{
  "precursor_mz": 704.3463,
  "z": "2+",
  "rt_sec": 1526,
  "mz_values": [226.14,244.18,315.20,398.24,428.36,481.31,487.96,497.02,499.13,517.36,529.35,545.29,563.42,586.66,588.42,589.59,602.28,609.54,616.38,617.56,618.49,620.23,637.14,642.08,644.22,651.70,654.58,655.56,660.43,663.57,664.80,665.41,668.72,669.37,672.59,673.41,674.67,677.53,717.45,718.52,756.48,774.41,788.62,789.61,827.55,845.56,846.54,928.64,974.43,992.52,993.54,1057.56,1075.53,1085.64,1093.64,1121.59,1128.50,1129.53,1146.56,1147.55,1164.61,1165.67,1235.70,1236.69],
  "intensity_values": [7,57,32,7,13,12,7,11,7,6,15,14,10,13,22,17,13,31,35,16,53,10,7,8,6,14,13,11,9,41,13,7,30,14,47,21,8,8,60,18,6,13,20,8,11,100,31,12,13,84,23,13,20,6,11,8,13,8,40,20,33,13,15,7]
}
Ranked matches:
- ATGGEM[+15.9949]GATSTLAPK: 99%
Monoisotopic mass: 1406.6711 Da
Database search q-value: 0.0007
Observed mass: 1406.678 Da
Ions assigned: {"244.18": "y2", "315.20": "y3", "428.36": "y4", "529.35": "y5", "616.38": "y6", "717.45": "y7", "788.62": "y8", "845.56": "y9", "992.52": "y10", "497.02": "y10++", "1121.59": "y11", "1235.70": "y13", "618.49": "y13++", "668.72": "y14++", "620.23": "b7", "1093.64": "b12", "1164.61": "b13", "226.14": "y2-H2O", "487.96": "y10-H2O++", "398.24": "b5-H2O", "545.29": "b6-H2O", "602.28": "b7-H2O", "774.41": "b9-H2O", "1075.53": "b12-H2O", "1146.56": "b13-H2O", "617.56": "y6 13C", "718.52": "y7 13C", "789.61": "y8 13C", "846.54": "y9 13C", "993.54": "y10 13C", "1147.55": "b13-H2O 13C", "1165.67": "b13 13C", "1236.69": "y13 13C"}

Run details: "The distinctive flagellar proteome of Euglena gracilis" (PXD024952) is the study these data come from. Source organism: Euglena gracilis. Recorded for this sample: strain: Z1; medium: Hutner's medium; material: flagellar fraction. Digestion of the proteins employed trypsin. The spectra come from LTQ Orbitrap Velos, and fragmentation was by CID. Fragment masses are of low resolution, good to about 0.5 m/z.